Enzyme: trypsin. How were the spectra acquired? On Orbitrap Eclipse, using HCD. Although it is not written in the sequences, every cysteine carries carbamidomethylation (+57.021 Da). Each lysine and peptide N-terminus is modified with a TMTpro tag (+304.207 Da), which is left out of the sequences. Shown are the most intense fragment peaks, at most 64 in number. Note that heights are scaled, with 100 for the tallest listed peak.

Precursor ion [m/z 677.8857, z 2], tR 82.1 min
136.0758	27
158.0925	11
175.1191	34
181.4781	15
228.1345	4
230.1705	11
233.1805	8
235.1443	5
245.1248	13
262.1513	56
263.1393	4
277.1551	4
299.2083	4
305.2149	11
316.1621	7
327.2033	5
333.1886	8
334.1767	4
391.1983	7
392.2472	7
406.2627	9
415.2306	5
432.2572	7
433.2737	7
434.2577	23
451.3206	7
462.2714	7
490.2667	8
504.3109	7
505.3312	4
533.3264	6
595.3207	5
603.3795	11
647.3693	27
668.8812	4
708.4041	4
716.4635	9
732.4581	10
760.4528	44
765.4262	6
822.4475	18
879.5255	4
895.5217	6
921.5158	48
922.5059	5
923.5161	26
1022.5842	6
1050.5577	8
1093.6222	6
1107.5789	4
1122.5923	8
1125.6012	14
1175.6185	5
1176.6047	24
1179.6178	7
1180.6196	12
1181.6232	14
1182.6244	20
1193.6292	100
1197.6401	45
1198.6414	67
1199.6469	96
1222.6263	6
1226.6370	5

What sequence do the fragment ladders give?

Given a precursor m/z of 677.8857 and a charge of 2+, the neutral mass equals 1353.757 Da.

Beginning at water plus a proton (19.018), read the y ions from the C-terminus:
y1 175.1191: +156.1013 = R
y2 262.1513: +87.0322 = S
y3 333.1886: +71.0373 = A
y4 432.2572: +99.0686 = V
y5 595.3207: +163.0635 = Y
y6 708.4041: +113.0834 = L/I
y7 765.4262: +57.0221 = G
y8 822.4475: +57.0213 = G
y9 921.5158: +99.0683 = V
Whole peptide (MH+) minus the last y ion: 433.25 = E with the terminal +304.21

The b-ion series, read from the N-terminus, with a start of 1.007 (one proton):
b1 434.2577: +433.2504 = E with the terminal +304.21
b2 533.3264: +99.0687 = V
b ion 647.3693: +114.0429 = maybe N, or G + G
b ion 760.4528: +113.0835 = L/I
b ion 923.5161: +163.0633 = Y
b ion 1022.5842: +99.0681 = V
b ion 1093.6222: +71.0380 = A
The gap from the last b ion to the whole peptide (MH+, less water) is 243.13, which corresponds to a gap that may be R + S (this step gives no order)

The peptide that matches is EVGGLYVASR, with a calculated mass of 1353.758 Da. These steps cannot tell L from I.

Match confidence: secure, 99%
Fragment ions: 175.1191 is y1 +R | 262.1513 is y2 +S | 333.1886 is y3 +A | 432.2572 is y4 +V | 595.3207 is y5 +Y | 708.4041 is y6 +L | 765.4262 is y7 +G | 822.4475 is y8 +G | 921.5158 is y9 +V | 434.2577 is b1 +E | 533.3264 is b2 +V | 647.3693 is b4 +GG | 760.4528 is b5 +L | 923.5161 is b6 +Y | 1022.5842 is b7 +V | 1093.6222 is b8 +A | 158.0925 is y1-NH3 | 245.1248 is y2-NH3 | 316.1621 is y3-NH3 | 415.2306 is y4-NH3 | 406.2627 is a1 | 505.3312 is a2 | 732.4581 is a5 | 895.5217 is a6 | 668.8812 is precursor-H2O^2+ | 228.1345 is internal GGL | 327.2033 is internal VGGL | 334.1767 is internal GLY | 391.1983 is internal GGLY | 136.0758 is Imm-Y | 305.2149 is cleaved tag